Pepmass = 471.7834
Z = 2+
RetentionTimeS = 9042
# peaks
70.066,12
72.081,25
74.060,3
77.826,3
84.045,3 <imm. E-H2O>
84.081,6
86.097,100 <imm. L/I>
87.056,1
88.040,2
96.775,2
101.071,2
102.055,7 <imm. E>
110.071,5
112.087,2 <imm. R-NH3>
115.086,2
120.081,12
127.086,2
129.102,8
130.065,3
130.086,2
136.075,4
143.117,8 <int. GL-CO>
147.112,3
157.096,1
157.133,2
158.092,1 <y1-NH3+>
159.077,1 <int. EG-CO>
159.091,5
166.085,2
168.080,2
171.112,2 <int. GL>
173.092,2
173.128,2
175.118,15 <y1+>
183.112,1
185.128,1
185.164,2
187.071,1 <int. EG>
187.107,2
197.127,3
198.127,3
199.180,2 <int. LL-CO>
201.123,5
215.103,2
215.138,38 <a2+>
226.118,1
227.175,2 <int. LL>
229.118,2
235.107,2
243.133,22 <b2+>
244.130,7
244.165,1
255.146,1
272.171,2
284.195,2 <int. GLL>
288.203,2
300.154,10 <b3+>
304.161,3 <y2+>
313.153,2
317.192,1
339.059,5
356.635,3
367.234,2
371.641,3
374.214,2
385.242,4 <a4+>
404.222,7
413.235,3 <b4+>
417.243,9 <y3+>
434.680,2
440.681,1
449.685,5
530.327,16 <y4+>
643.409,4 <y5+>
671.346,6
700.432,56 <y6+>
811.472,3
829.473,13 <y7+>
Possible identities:
- LEGLLLER, near certain, 99%
Modified residues: none
Elemental formula: C42H75N11O13
Precursor error: -2.5 ppm
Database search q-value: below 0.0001
Measured neutral mass: 941.552 Da
Residues whose order the peaks leave open: none

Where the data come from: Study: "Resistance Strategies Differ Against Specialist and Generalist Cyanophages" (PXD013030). Conditions of this sample: organism: Synechococcus; treatment: cyanophage infection. The peptides come from proteins digested with trypsin. MS instrument: Q Exactive | fragmentation: HCD.